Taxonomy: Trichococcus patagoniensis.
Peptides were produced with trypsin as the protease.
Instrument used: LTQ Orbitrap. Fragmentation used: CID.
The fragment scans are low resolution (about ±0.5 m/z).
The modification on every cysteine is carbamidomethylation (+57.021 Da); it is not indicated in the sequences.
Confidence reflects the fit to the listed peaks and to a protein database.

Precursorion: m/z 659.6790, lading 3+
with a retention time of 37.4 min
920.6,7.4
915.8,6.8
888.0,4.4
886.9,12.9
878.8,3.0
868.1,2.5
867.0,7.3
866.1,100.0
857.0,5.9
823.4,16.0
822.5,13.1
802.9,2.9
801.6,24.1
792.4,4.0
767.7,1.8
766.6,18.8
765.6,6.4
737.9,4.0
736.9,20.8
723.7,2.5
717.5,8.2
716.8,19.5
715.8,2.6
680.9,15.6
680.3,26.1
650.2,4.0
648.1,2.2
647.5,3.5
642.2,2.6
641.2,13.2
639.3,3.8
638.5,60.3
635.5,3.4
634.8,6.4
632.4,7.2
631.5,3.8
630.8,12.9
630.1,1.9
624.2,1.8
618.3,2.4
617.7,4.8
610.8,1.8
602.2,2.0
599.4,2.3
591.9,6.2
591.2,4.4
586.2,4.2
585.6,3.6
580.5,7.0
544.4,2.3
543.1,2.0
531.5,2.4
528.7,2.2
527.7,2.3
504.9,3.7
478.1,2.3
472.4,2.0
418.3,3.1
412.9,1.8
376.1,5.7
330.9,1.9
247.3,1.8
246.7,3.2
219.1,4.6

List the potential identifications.
  M(ox)VEEIVTSEGQKVLGWR: almost certain, 99%

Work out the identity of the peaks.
{"y3": 418.3, "y4": 531.5, "y5 or y11++": 630.8, "y12++": 680.9, "b6": 717.5, "y13++": 736.9, "y14++ or b7-NH3": 801.6, "y15++": 866.1, "y7": 886.9, "y7 13C": 888.0, "y16++": 915.8}

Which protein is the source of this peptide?
Glutamate synthase (NADH) large subunit (C8U37_10539, A0A2T5IMV9), residues 113 to 129.

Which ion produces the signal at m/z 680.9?
The ion observed at m/z 680.9 is y12++. It represents the last 12 residues (VTSEGQKVLGWR), charge 2+.

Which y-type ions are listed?
y3, y4, y7, y12, y13, y15 and y16.

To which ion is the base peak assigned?
At m/z 866.1 the ion is y15++, which denotes the last 15 residues (EEIVTSEGQKVLGWR), charge 2+.